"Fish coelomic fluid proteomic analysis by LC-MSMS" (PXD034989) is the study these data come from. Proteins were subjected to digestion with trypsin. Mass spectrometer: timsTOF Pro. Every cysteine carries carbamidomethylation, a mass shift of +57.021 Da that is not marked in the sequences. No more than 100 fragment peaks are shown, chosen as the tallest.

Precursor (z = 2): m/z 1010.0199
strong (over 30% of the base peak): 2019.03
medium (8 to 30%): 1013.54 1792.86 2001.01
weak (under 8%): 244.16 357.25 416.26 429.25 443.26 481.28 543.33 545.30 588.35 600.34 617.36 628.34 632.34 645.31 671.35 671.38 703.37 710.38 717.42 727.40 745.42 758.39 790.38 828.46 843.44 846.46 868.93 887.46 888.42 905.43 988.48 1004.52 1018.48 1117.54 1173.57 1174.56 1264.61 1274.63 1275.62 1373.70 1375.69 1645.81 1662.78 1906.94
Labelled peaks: {"prec": 2019.03, "y(16)": 1792.86, "y(9)": 1013.54, "b(7)-H2O": 727.40, "y(3)": 357.25, "y(11)": 1274.63, "y(2)": 244.16, "b(8)": 846.46, "b(7)": 745.42, "y(16)-NH3++": 888.42, "y(7)": 843.44, "b(15)": 1662.78, "y(4)": 543.33, "a(7)": 717.42, "b(6)-H2O": 628.34, "y(10)": 1173.57, "b(5)-H2O": 481.28, "b(9)-H2O": 988.48, "b(8)-H2O": 828.46, "y(5)": 671.38, "y(12)": 1373.70}
Candidate: LIGQSFVTCGLDGQWIPK
How sure: secure
Formula: C92H143N23O26S | Precursor mass error: -2.1 ppm | Intensity explained: 71% | Bond coverage: 10 of 17 | Precursor neutral mass: 2018.025 Da | Residues the ladder does not order: G3-F6, G10-L11, D12-G13, P17-K18